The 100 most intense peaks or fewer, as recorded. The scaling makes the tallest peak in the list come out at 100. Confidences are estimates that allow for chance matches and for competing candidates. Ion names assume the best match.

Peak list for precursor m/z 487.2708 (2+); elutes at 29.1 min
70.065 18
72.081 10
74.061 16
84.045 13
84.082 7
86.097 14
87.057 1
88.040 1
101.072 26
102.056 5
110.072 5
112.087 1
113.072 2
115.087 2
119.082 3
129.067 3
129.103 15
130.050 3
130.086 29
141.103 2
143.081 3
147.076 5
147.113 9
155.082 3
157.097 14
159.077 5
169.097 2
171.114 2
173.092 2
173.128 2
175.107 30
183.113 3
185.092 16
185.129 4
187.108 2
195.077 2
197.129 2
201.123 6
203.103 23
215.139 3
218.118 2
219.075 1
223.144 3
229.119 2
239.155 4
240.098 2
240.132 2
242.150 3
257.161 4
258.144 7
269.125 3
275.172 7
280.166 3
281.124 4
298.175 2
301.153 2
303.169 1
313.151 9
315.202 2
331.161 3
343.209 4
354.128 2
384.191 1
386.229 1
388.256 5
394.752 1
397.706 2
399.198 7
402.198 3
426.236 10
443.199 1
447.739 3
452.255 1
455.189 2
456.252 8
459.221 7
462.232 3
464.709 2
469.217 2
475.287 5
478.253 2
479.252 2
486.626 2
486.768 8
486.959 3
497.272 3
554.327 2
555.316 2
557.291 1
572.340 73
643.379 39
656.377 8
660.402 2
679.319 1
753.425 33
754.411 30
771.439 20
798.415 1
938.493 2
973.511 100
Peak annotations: 572.34 -> y5; 643.38 -> y6; 753.43 -> y7-18; 754.41 -> y7-17; 175.11 -> a2; 130.09 -> y1-17; 101.07 -> imm. Q; 203.10 -> b2; 771.44 -> y7; 70.07 -> imm. P; 74.06 -> a1; 185.09 -> b2-18; 129.10 -> y1-18; 86.10 -> imm. L/I; 84.05 -> imm. Q-17; 426.24 -> PSLQ internal; 147.11 -> y1; 313.15 -> b3-18; 275.17 -> y2; 84.08 -> imm. K-17; 258.14 -> y2-17; 201.12 -> SL internal; 475.29 -> y4; 388.26 -> y3; 257.16 -> y2-18; 331.16 -> b3; 402.20 -> b4; 183.11 -> SL-18 internal; 242.15 -> LQ internal; 280.17 -> PSL-18 internal; 554.33 -> y5-18; 169.10 -> AP internal; 173.13 -> SL-28 internal; 141.10 -> AP-28 internal; 298.18 -> PSL internal; 301.15 -> TQA internal; 555.32 -> y5-17; 303.17 -> a3; 384.19 -> b4-18
Peptide: TTQAPSLQK
Est. probability: 99%
PTMs: none | Formula: C41H72N12O15 | Theoretical neutral mass: 972.5240 Da | Share of listed intensity explained: 63% | Species: Homo sapiens | Measured neutral mass: 972.527 Da | Order not shown by the fragments: none

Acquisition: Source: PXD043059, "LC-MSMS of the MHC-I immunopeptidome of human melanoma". The sample is from Homo sapiens. Sample conditions: extract: MHC class I immunoprecipitated peptides. Sample preparation did not include digestion with a protease. Source instrument: orbitrap.